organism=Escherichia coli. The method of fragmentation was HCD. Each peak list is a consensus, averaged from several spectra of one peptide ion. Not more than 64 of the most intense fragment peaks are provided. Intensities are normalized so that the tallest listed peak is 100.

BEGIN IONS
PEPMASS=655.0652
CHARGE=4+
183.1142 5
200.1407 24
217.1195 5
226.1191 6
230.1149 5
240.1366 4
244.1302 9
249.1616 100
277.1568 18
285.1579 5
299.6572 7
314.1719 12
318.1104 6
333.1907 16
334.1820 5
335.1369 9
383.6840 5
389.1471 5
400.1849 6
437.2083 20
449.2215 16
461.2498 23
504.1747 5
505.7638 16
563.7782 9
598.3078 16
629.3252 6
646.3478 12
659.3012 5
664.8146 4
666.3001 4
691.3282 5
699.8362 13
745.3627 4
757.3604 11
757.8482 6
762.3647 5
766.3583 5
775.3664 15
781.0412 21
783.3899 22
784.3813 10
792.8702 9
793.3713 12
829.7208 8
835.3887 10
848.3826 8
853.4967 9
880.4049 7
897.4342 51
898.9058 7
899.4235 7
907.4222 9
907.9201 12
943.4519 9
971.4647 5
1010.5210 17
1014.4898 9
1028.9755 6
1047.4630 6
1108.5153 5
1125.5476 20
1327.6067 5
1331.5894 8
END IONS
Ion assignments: 333.1907 [y3 +SAR], 461.2498 [y4 +Q], 598.3078 [y5 +H], 299.6572 [y5++], 783.3899 [y7 +QG], 897.4342 [y8 +N], 449.2215 [y8++], 1010.5210 [y9 +I], 505.7638 [y9++], 1125.5476 [y10 +D], 907.4222 [y16++], 971.4647 [y17++ +K], 1028.9755 [y18++ +D], 781.0412 [y21+++ +GNL], 835.3887 [y22+++ +Y], 277.1568 [b2 +LY], 334.1820 [b3 +G], 762.3647 [b20+++], 766.3583 [y7-NH3], 383.6840 [y7-NH3++], 880.4049 [y8-NH3], 1108.5153 [y10-NH3], 898.9058 [y16-NH3++], 249.1616 [a2], 244.1302 [internal DK], 285.1579 [internal GNL], 335.1369 [internal YGN], 400.1849 [internal GNLD], 784.3813 [y7 isotope], 907.9201 [y16++ isotope]
Ranked matches:
1. LYGNLDKT[Oxidation]QADAWDINQGHQSAR (confidence 99%)
Modifications: oxidation on T8 | Elemental formula: C111H169N35O39 | Calculated monoisotopic mass: 2616.2317 Da | Protein match: Ferrienterobactin receptor (fepA, P05825) | Position in protein: 213-235 | Species: Escherichia coli | Stretches of unproven order: N4-L5, T8-W13, Q17-G18, S21-R23